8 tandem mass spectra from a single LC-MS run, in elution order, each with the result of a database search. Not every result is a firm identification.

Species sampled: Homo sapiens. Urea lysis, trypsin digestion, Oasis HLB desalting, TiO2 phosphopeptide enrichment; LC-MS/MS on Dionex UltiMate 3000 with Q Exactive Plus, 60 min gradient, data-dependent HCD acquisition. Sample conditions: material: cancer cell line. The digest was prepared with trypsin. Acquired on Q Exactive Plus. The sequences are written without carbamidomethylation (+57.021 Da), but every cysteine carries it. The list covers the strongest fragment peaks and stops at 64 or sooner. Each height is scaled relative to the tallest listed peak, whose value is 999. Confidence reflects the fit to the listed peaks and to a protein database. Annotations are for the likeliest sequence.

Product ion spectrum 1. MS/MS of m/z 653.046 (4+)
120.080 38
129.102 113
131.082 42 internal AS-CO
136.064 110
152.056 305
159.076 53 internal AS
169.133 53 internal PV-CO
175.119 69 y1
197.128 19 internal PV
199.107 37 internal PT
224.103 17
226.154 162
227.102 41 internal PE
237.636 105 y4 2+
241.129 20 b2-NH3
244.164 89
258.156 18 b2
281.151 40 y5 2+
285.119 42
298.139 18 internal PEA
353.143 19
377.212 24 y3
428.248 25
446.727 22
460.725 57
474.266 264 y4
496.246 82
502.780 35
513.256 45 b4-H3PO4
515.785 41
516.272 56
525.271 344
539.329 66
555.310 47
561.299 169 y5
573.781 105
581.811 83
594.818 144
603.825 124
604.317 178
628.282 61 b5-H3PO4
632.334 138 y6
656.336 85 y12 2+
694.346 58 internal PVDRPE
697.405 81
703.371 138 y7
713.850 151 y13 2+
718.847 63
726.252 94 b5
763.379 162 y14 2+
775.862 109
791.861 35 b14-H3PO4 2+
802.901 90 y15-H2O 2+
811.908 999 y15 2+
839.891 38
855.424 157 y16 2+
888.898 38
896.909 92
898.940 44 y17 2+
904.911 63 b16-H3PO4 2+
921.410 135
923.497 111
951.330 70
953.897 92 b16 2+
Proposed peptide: TRS[Phospho]WDSSSPVDRPEPEAASPTTR [fairly high]
Elemental formula: C105H166N33O43P; Monoisotopic mass: 2608.1555 Da; Intensity explained: 53%; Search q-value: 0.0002; Organism: Homo sapiens; Observed mass: 2608.155 Da

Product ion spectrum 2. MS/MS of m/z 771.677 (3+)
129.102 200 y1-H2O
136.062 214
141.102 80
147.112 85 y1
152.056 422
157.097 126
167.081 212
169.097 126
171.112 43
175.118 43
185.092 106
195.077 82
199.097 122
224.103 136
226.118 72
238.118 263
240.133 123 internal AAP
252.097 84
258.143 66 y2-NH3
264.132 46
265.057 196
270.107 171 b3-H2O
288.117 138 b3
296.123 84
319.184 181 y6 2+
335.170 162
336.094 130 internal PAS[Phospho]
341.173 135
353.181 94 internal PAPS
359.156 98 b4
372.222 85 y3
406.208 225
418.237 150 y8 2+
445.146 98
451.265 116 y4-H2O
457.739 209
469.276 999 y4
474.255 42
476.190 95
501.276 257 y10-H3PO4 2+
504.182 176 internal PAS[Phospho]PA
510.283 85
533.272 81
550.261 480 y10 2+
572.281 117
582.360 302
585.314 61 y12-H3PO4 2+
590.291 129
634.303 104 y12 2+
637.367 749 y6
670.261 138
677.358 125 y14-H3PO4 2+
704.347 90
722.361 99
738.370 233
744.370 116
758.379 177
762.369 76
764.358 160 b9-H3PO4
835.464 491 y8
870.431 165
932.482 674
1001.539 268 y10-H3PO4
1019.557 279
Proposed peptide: ESAAPAS[Phospho]PAPSPAPS[Phospho]PTPAPPQK [fairly high]
Elemental formula: C95H151N25O38P2; Monoisotopic mass: 2312.0127 Da; Intensity explained: 47%; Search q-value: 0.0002; Organism: Homo sapiens; Observed mass: 2312.009 Da

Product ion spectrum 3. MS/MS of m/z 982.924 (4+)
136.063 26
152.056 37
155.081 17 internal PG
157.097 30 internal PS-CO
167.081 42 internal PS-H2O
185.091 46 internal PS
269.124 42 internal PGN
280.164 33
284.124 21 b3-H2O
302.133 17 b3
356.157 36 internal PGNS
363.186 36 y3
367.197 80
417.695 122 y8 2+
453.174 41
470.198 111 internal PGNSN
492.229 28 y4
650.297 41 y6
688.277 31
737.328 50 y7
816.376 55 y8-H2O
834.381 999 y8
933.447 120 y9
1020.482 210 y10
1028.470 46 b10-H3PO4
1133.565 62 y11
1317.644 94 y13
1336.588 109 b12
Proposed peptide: AETASQSQRS[Phospho]PISDNSGCDAPGNSNPSLSVPSSAESEK [low]; or AETAS[Phospho]QSQRSPISDNSGCDAPGNSNPSLSVPSSAESEK [very low]; or AETASQS[Phospho]QRSPISDNSGCDAPGNSNPSLSVPSSAESEK [very low]
The fragments leave the site open.
Organism: Homo sapiens; Observed mass: 3927.667 Da

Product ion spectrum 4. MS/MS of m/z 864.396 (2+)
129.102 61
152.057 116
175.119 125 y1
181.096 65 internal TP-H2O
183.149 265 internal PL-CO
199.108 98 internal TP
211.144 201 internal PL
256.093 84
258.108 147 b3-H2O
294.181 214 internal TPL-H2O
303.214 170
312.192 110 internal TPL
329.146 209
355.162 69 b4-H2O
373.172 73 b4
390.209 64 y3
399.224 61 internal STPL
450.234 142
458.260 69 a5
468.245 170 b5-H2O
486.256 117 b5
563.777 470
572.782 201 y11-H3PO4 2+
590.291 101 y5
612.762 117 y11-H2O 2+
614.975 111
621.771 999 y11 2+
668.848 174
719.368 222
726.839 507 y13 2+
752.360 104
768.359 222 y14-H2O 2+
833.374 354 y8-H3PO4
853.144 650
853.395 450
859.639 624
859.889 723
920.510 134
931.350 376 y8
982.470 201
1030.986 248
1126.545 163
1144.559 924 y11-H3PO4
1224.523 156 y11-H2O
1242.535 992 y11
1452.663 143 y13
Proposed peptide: SSTPLPTISSS[Phospho]AENTR [low]; or SSTPLPTISS[Phospho]SAENTR [very low]; or SSTPLPTIS[Phospho]SSAENTR [very low]
The fragments leave the site open.
Organism: Homo sapiens; Observed mass: 1726.777 Da

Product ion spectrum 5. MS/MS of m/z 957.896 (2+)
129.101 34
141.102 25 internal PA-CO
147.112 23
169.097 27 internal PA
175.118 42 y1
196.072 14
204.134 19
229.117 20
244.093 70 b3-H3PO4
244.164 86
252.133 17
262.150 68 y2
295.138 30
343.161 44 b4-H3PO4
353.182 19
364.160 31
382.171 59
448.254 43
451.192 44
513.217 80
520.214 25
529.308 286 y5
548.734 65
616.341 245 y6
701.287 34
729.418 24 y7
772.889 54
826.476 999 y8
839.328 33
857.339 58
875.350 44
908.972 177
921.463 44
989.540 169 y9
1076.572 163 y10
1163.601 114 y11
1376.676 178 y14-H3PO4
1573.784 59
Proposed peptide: SS[Phospho]SVGS[Phospho]SSSYPISPAVSR [very low]; or SSS[Phospho]VGS[Phospho]SSSYPISPAVSR [very low]; or S[Phospho]SSVGS[Phospho]SSSYPISPAVSR [very low]; or SS[Phospho]SVGSS[Phospho]SSYPISPAVSR [very low]
The fragments leave the site open.
Observed mass: 1913.777 Da

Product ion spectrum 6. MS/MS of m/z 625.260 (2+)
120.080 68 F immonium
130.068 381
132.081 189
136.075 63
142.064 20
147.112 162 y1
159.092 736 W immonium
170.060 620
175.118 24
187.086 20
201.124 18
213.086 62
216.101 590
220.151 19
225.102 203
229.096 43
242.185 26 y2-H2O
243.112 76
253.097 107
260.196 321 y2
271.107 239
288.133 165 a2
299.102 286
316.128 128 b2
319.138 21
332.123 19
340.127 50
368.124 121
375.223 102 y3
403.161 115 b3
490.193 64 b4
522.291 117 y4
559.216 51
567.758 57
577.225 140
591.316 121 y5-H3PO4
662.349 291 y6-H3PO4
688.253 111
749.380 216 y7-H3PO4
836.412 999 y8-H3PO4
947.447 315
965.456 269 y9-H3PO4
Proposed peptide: WESSAS[Phospho]FDLK [high]
Elemental formula: C53H77N12O21P; Monoisotopic mass: 1248.5064 Da; Intensity explained: 50%; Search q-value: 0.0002; Organism: Homo sapiens; Observed mass: 1248.505 Da

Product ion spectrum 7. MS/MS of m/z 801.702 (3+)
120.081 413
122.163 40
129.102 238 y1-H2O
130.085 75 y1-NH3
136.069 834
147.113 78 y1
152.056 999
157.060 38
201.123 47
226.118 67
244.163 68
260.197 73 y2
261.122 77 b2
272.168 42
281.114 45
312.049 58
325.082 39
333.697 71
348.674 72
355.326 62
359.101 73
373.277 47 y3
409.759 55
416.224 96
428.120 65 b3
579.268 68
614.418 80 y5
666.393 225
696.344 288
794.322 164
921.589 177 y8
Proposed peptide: YPS[Phospho]CESVTDEYAGHLIQILK [very low]; or YPSCES[Phospho]VTDEYAGHLIQILK [very low]; or YPSCESVT[Phospho]DEYAGHLIQILK [very low]; or YPSCESVTDEY[Phospho]AGHLIQILK [very low]
The fragments leave the site open.
Observed mass: 2402.084 Da

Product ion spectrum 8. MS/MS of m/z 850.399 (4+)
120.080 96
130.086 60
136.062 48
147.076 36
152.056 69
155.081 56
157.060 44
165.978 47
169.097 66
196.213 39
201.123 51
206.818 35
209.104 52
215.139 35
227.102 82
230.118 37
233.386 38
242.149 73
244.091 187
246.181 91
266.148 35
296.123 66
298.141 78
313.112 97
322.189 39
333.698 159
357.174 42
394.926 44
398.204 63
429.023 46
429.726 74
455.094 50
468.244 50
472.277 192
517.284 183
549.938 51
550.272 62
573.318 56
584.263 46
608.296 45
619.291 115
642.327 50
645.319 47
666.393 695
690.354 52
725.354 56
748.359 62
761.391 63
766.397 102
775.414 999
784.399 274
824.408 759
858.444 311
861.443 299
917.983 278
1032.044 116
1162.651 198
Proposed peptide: unassigned
Observed mass: 3397.567 Da